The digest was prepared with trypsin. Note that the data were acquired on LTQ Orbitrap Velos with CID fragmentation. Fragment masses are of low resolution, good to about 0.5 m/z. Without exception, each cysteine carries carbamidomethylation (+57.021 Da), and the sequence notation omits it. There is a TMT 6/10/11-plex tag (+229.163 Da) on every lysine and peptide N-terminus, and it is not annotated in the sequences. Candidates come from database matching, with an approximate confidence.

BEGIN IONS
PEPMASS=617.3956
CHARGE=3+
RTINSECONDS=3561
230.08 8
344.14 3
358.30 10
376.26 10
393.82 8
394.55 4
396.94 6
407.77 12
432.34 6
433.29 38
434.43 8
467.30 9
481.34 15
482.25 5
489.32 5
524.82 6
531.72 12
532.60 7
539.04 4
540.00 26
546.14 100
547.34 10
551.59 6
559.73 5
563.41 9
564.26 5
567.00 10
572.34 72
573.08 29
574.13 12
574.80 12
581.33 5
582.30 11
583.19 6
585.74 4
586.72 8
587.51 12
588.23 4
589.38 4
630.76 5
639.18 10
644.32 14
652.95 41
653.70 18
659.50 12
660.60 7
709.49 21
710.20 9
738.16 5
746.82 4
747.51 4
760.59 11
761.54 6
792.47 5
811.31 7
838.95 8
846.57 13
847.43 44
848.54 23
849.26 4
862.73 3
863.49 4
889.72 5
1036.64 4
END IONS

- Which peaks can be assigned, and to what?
  b_1 or y_1-H2O (358.30); y_1 (376.26); b_3^2 (407.77); y_2 (433.29); y_2 isotope (434.43); b_4^2 (481.34); b_5^2 (546.14); b_6-H2O^2 (587.51); b_7^2 (652.95); y_4 (659.50); b_8^2 (709.49); y_5 (760.59); y_5 isotope (761.54); y_6 (889.72); y_7 (1036.64)

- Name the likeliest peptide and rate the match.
  QKVFETLIGK
Probability correct: 0.99

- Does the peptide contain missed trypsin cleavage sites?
  Cleavage was missed after K2, for a total of 1.

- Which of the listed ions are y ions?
  y1, y2, y4, y5, y6 and y7.

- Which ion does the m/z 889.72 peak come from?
  m/z 889.72 is due to y_6, that is, the last 6 residues (ETLIGK), charge 1+.